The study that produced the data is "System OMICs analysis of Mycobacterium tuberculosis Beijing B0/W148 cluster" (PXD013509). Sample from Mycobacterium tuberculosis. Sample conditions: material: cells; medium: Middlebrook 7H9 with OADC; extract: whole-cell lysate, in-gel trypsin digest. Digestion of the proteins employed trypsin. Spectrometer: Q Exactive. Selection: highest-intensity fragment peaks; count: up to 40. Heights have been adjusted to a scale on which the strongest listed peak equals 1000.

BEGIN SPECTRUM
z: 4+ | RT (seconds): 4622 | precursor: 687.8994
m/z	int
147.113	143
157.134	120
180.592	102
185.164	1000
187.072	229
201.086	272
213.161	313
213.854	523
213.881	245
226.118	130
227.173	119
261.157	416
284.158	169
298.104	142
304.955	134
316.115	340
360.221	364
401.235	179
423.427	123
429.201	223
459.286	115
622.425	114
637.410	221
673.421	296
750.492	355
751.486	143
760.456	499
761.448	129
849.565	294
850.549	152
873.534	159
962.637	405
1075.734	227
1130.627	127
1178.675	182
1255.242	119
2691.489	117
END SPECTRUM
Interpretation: VIGAGKPLLIIAEDVEGEALSTLVVNK
Chance of being right: 90%
Modifications: none
Chemical formula: C124H214N30O39
Monoisotopic mass: 2747.5684 Da
Precursor error: +0.0 ppm
Explained intensity: 61%
Bonds covered: 12 of 26
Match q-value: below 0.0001
From protein: Chaperonin GroEL 2 (groEL2, P9WPE7)
Taxon: Mycobacterium tuberculosis
Observed mass: 2747.568 Da
Order not fixed by the main ion series: V1-I2, G3-L9, A12-E16, G17-A19, T22-L23
Explained peaks:
m/z 147.113: y1
m/z 261.157: y2
m/z 360.221: y3
m/z 459.286: y4
m/z 673.421: y6
m/z 760.456: y7
m/z 873.534: y8
m/z 1130.627: y11
m/z 213.161: b2
m/z 849.565: b9
m/z 962.637: b10
m/z 1075.734: b11
m/z 185.164: a2
m/z 187.072: int EG
m/z 201.086: int AE
m/z 227.173: int LL
m/z 298.104: int AED-H2O
m/z 316.115: int AED